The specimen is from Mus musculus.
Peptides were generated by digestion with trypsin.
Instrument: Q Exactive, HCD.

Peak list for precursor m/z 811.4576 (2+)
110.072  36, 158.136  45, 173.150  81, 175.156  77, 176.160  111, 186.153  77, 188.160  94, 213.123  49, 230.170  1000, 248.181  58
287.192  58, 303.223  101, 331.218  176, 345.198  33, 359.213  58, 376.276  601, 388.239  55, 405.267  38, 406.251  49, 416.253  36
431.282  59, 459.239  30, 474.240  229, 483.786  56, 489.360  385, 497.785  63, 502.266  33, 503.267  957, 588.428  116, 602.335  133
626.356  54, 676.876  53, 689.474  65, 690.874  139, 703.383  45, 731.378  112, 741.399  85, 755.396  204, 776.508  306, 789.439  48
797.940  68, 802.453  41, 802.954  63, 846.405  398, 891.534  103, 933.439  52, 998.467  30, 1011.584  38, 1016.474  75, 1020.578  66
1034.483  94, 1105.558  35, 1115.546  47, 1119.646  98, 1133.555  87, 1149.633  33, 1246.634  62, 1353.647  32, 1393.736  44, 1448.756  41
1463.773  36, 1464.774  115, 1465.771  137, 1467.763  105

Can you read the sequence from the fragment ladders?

The precursor ion at m/z 811.4576 carries charge 2+, so its neutral mass is 1620.901 Da.

y fragments, read from the C-terminus, starting with one water and one proton (19.018):
y1 376.276: +357.258 = K(+229.16)
y2 489.360: +113.084 = L/I
y3 588.428: +99.068 = V
y4 689.474: +101.046 = T
y5 776.508: +87.034 = S
y6 891.534: +115.026 = D
y7 1020.578: +129.044 = E
y8 1119.646: +99.068 = V
Delta (MH+ - last y): 502.26 = possibly C(+57.02) + L/I, or S + W, after taking off the terminal +229.16 (order not shown)

b ions read from the N-terminal end; the starting point is a proton (1.007):
b1 331.218: +330.211 = T with the terminal +229.16
b2 388.239: +57.021 = G
b3 503.267: +115.028 = D
b4 602.335: +99.068 = V
b5 731.378: +129.043 = E
b6 846.405: +115.027 = D
b7 933.439: +87.034 = S
b8 1034.483: +101.044 = T
b9 1133.555: +99.072 = V
b10 1246.634: +113.079 = L/I
End of the b ladder to MH+ - H2O: 357.26 = K(+229.16)

The peptide comes out as (tmt)-TGDVEDSTVLK(tmt), calculated mass 1620.898 Da. The mass differences alone cannot distinguish L from I.

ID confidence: 99%
Peak labels: whole tag 230.170, b3 503.267, y1 376.276, b6 846.405, y2 489.360, y5 776.508, b1 331.218, b4 602.335, y3 588.428, b5 731.378, y6 891.534, a1 303.223, y8 1119.646, b8 1034.483, b9 1133.555, b8-H2O 1016.474, y7 1020.578, y4 689.474, parent-H2O^2 isotope 802.954, b10 1246.634, b2 388.239, b7 933.439, b9-H2O 1115.546, a5 703.383, parent-H2O^2 802.453, a9 1105.558